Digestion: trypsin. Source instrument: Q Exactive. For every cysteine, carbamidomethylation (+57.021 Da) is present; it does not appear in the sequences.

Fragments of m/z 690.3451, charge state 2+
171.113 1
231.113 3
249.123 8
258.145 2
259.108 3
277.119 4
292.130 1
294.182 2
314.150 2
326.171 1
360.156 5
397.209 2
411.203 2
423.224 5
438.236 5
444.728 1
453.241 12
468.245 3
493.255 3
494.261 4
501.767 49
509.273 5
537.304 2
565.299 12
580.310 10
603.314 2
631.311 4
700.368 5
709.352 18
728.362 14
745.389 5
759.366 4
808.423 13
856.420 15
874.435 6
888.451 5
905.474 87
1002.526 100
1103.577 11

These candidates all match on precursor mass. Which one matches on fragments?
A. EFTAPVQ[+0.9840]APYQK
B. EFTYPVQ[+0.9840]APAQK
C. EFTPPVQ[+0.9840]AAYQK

C, EFTPPVQ[+0.9840]AAYQK. Series b and y, matched ions: 5 for A, 4 for B and 11 for C.

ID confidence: 0.99
Ions assigned:
y3 438.236
y4 509.273
y5 580.310
y6 709.352
y7 808.423
y8 905.474
y8^2 453.241
y9 1002.526
y9^2 501.767
y10 1103.577
b2 277.119
y2-NH3 258.145
y8-NH3 888.451
y8-NH3^2 444.728
y9-NH3^2 493.255
b2-H2O 259.108
b3-H2O 360.156
a2 249.123
internal YQ 292.130
internal PPV 294.182
internal PVQ[+0.9840] 326.171
internal PVQ[+0.9840]A 397.209
internal PPVQ[+0.9840] 423.224
internal PVQ[+0.9840]AA 468.245
internal PPVQ[+0.9840]A 494.261
internal PPVQ[+0.9840]AA 565.299
internal PVQ[+0.9840]AAY 631.311